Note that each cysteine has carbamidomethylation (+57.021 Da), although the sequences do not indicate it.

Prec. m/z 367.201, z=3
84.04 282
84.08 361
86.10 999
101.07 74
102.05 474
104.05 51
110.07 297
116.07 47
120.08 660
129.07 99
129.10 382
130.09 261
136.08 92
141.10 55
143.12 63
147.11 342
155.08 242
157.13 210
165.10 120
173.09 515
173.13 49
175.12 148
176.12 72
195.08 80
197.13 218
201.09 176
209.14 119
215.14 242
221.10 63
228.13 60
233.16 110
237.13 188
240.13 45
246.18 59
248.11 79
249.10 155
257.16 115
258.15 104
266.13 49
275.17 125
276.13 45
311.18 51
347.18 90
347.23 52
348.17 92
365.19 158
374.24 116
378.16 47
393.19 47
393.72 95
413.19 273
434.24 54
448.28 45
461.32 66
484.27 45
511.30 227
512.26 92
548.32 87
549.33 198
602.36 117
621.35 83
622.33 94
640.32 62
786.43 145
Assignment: AEIFQHVQK
Match probability: 0.99
Modified residues: none | Formula: C50H78N14O14 | Share of listed intensity explained: 67% | Protein match: Transmembrane protein (TGME49_266090, A0A125YZ44) | Location: 111-119 | Organism: Toxoplasma gondii
Matched peaks: 86.10 is imm. L/I; 120.08 is imm. F; 173.09 is a2; 102.05 is imm. E; 129.10 is y1-H2O; 84.08 is imm. K-NH3; 147.11 is y1; 110.07 is imm. H; 84.04 is imm. E-H2O; 413.19 is int FQH; 130.09 is y1-NH3; 511.30 is y4; 237.13 is int HV; 201.09 is b2; 365.19 is int QHV; 786.43 is y6; 275.17 is y2; 209.14 is int HV-CO; 374.24 is y3; 257.16 is y2-H2O; 258.15 is y2-NH3; 393.72 is y6^2+; 622.33 is y5-NH3; 512.26 is int FQHV; 101.07 is imm. Q; 228.13 is int VQ; 266.13 is int QH; 276.13 is int FQ

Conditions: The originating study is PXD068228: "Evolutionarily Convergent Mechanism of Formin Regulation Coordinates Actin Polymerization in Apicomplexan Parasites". The material is from Toxoplasma gondii ME49. Experimental condition: strain: ME49; extract: in-gel tryptic digest. Proteolysis was carried out with trypsin. Instrument of acquisition: Orbitrap Eclipse.